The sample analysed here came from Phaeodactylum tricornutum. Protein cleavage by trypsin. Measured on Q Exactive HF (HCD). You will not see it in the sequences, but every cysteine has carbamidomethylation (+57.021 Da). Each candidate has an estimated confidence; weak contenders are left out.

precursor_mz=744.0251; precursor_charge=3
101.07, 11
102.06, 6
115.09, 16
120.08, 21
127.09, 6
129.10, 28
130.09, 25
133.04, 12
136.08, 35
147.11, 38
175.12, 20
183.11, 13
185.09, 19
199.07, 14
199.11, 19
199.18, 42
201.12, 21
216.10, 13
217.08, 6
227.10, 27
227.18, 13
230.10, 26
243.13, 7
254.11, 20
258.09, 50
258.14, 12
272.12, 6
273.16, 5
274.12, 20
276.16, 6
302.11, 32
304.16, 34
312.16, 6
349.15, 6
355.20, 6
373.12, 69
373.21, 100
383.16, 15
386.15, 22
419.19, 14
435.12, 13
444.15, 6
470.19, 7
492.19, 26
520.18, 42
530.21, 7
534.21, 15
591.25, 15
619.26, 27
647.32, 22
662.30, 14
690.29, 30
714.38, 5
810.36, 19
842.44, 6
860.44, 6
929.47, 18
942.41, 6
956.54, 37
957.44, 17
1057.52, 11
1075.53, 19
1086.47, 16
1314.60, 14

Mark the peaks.
147.11 [y1+] | 276.16 [y2+] | 373.21 [y3+] | 714.38 [y6+] | 842.44 [y7+] | 929.47 [y8+] | 1057.52 [y9+] | 1314.60 [y11+] | 227.18 [b2+] | 129.10 [y1-H2O+] | 130.09 [y1-NH3+] | 258.14 [y2-H2O+] | 199.18 [a2+] | 373.12 [internal PCD] | 386.15 [internal PCQ] | 520.18 [internal PCDF] | 619.26 [internal PCDFV] | 690.29 [internal PCDFVA] | 101.07 [immonium Q] | 102.06 [immonium E] | 120.08 [immonium F] | 133.04 [immonium C(cam)]

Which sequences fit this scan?
IIPCDFVAPCQSQNNLPEK - 99%

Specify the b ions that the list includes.
b2.